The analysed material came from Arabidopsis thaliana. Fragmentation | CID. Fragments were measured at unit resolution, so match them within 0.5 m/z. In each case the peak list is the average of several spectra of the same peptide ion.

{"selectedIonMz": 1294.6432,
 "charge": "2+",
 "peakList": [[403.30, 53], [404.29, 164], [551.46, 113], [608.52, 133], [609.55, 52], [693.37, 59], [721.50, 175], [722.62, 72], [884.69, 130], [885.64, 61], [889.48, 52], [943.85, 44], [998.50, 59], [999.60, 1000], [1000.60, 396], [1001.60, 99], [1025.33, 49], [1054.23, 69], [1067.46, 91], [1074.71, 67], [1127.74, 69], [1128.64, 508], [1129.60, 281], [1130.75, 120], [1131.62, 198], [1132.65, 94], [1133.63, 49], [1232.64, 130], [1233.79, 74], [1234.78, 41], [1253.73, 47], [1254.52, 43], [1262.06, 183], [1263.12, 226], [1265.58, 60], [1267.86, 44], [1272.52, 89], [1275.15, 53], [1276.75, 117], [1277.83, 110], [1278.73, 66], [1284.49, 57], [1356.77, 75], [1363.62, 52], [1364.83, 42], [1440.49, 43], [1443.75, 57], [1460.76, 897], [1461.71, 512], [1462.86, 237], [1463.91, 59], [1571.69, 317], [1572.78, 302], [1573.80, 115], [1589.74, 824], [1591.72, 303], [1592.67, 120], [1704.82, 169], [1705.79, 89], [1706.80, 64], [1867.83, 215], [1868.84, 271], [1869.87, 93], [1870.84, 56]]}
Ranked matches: {"[iTRAQ8plex]-VFGIYDEPMTGGQC[Carbamidomethyl]NLVVER": "high, 99%"}
Explained intensity: 72%
Cleavages seen: 14 of 19
Source protein: Profilin-2 (PRF2, Q42418)
Residues: 102-121
Organism: Arabidopsis thaliana
Stretches of unproven order: C14-V17, V18-R20
Labelled peaks: y_3 = 403.30 | b_1 = 404.29 | b_2 = 551.46 | b_3 = 608.52 | b_3 M+1 = 609.55 | a_4 = 693.37 | b_4 = 721.50 | b_4 M+1 = 722.62 | b_5 = 884.69 | b_5 M+1 = 885.64 | y_7 = 889.48 | b_6 = 999.60 | b_6 M+1 = 1000.60 | y_9 = 1074.71 | b_7 = 1128.64 | b_7 M+1 = 1129.60 | y_10 = 1131.62 | y_10 M+1 = 1132.65 | y_11 = 1232.64 | y_11 M+1 = 1233.79 | b_9 = 1356.77 | y_12 = 1363.62 | y_13-NH3 = 1443.75 | y_13 = 1460.76 | y_13 M+1 = 1461.71 | b_12 = 1571.69 | b_12 M+1 = 1572.78 | y_14 = 1589.74 | y_15 = 1704.82 | y_15 M+1 = 1705.79 | y_16 = 1867.83 | y_16 M+1 = 1868.84